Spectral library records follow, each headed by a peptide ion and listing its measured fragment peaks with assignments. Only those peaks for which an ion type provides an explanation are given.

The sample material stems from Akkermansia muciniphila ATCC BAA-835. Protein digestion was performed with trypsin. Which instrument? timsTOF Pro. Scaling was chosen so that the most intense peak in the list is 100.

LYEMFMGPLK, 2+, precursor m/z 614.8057
> 249.159  17 (a2+)
> 265.118  7 (internal YE-CO)
> 277.155  21 (b2+)
> 293.112  5 (internal YE)
> 357.247  6 (y3+)
> 406.197  24 (b3+)
> 414.272  30 (y4+)
> 537.234  3 (b4+)
> 545.312  25 (y5+)
> 605.806  4 (precursor-H2O++)
> 692.373  40 (y6+)
> 823.417  55 (y7+)
> 934.456  6 (y8-H2O+)
> 952.456  100 (y8+)
> 1115.524  24 (y9+)
> 1228.611  9 (precursor+)
Confidence in the match: 0.99

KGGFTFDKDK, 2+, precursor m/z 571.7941
> 245.114  1 (y2-NH3+)
> 262.142  2 (y2+)
> 390.231  1 (y3+)
> 562.783  7 (precursor-H2O++)
> 753.354  5 (b7+)
> 753.379  1 (y6+)
> 881.448  2 (b8+)
> 979.459  1 (b9-NH3+)
> 996.471  3 (b9+)
> 1014.480  8 (y9+)
> 1142.579  100 (precursor+)
Confidence in the match: 0.99